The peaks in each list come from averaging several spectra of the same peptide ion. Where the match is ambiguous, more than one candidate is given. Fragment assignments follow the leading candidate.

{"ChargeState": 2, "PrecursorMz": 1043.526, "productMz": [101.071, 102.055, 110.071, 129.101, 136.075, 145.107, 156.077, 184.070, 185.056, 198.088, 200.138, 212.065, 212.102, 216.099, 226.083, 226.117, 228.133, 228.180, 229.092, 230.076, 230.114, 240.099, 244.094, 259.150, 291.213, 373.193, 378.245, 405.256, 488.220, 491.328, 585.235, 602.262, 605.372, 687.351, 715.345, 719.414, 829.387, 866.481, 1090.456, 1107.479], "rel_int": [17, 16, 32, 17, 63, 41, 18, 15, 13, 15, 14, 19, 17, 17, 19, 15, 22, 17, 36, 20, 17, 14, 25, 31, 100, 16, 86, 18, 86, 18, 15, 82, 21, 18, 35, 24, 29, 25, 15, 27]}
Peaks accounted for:
  136.075 immonium Y
  145.107 cleaved tag
  200.138 int(NI-28)
  228.133 int(NI)
  229.092 int(NN)
  230.076 int(ND)
  259.150 b1
  291.213 y1
  373.193 b2
  378.245 y2
  488.220 b3
  491.328 y3
  585.235 b4-17
  602.262 b4
  605.372 y4
  687.351 a5
  715.345 b5
  719.414 y5
  829.387 b6
  866.481 y6
  1090.456 b8-17
  1107.479 b8
Plausible peptides:
#1 [iTRAQ4plex]-NNDNINYDIFNNISK[iTRAQ4plex] (prob. 0.99)
Mods: an iTRAQ 4-plex tag on the N-terminus and an iTRAQ 4-plex tag on K15
Elemental formula: C85[13C]6H140N24[15N]2O30
Matched intensity: 72%
Backbone bonds with an ion: 13 of 14
Order not fixed by the main ion series: Y7-D8

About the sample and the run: Material from Plasmodium falciparum was analysed. Fragmentation was done with HCD.